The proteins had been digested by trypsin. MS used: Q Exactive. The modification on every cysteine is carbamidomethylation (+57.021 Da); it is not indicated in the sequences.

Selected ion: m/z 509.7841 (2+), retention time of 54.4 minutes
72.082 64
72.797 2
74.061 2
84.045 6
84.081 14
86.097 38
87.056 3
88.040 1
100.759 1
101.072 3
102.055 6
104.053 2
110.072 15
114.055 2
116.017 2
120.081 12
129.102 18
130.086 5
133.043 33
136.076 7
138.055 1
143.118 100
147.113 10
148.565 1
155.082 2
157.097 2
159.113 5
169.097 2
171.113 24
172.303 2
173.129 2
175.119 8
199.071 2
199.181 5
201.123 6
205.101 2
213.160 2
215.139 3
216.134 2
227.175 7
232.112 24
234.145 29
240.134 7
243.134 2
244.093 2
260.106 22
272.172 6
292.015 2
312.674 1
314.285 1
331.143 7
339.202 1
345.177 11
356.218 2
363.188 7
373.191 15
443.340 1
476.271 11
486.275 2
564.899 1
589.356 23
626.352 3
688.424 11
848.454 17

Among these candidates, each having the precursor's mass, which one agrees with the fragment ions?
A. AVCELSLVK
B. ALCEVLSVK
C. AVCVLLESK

Which one? C, AVCVLLESK. Tally of matched b and y ions: 5 for A, 1 for B and 9 for C.

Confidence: near certain
Peak annotations: 147.11 = y(1), 234.15 = y(2), 363.19 = y(3), 476.27 = y(4), 589.36 = y(5), 688.42 = y(6), 848.45 = y(7), 171.11 = b(2), 331.14 = b(3), 129.10 = y(1)-H2O, 130.09 = y(1)-NH3, 216.13 = y(2)-H2O, 345.18 = y(3)-H2O, 143.12 = a(2), 199.18 = internal LL-CO, 213.16 = internal VL, 215.14 = internal LE-CO, 227.18 = internal LL, 232.11 = internal VC-CO, 243.13 = internal LE, 260.11 = internal VC, 356.22 = internal LLE, 373.19 = internal CVL, 486.28 = internal CVLL, 72.08 = immonium V, 84.05 = immonium E-H2O, 84.08 = immonium K-NH3, 86.10 = immonium L/I, 102.06 = immonium E, 133.04 = immonium C(cam)